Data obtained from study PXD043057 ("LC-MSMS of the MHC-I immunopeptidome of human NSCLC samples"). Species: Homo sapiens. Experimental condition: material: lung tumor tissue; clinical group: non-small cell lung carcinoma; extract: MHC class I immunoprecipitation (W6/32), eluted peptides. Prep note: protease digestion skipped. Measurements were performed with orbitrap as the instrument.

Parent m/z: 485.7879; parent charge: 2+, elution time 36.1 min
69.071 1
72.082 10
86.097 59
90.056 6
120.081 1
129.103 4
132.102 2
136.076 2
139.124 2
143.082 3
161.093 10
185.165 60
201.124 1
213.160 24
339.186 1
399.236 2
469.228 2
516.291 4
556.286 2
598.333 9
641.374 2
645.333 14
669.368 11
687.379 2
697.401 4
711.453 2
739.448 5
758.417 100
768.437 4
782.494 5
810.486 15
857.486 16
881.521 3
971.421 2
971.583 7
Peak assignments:
- imm. V, 72.082
- imm. L/I, 86.097
- y1, 90.056
- y2-H2O, 143.082
- y2, 161.093
- a2, 185.165
- b2, 213.160
- int IER, 399.236
- y6, 516.291
- y7, 645.333
- a7, 711.453
- b7, 739.448
- y8, 758.417
- a8, 782.494
- b8, 810.486
- y9, 857.486
- b9, 881.521
First choice: IVIERGAAAA
Conf.: firm, 99%
Modifications: none; Precursor error: +0.5 ppm; Share of listed intensity explained: 85%; Bond coverage: 7 of 9; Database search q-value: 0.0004; Source protein: Transcription intermediary factor 1-beta (TRIM28, Q13263); Protein positions: 520-529; Measured neutral mass: 969.561 Da; Order not shown by the fragments: R5-A7